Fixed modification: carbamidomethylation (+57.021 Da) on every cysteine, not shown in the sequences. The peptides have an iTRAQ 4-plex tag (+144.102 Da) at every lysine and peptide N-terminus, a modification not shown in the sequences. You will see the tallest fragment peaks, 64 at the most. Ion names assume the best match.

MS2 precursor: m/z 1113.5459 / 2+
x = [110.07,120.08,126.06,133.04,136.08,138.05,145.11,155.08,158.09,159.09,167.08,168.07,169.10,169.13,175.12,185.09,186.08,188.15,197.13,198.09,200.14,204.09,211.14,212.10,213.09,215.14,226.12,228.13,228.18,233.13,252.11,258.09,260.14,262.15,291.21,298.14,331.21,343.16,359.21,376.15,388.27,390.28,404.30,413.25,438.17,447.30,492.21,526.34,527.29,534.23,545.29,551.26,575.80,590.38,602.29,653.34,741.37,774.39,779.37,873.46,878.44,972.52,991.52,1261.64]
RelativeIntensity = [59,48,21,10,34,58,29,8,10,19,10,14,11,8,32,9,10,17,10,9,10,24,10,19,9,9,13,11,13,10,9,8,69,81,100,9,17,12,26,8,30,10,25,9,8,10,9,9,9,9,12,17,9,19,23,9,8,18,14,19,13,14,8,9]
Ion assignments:
291.21 y1
404.30 y2
590.38 y3
1261.64 y8
260.14 b1
359.21 b2
527.29 b4
653.34 b6-H2O
331.21 a2
120.08 F immonium
136.08 Y immonium
159.09 W immonium
145.11 cleaved tag
Sequences that fit:
  DVPASGMYFMTYEWLK, probability 90%
PTMs: only the fixed ones
Chemical formula: C99[13C]6H152N20[15N]2O27S2
Calculated mass: 2225.0781 Da
Precursor error: -0.4 ppm
Explained intensity: 34%
Bonds covered: 7 of 15
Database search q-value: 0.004
Source protein: Mitochondrial carnitine/acylcarnitine carrier protein (Slc25a20, Q9Z2Z6)
Protein's organism: Mus musculus
Neutral mass: 2225.077 Da
Order taken from the database: P3-A4, S5-Y8, F9-E13

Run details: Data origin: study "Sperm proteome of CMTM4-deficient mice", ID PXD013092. This one is from Mus musculus. Sample details: material: sperm; itraq mix: Cmtm4 knockout and wild type. Proteolytic enzyme: trypsin. Acquisition instrument: Q Exactive.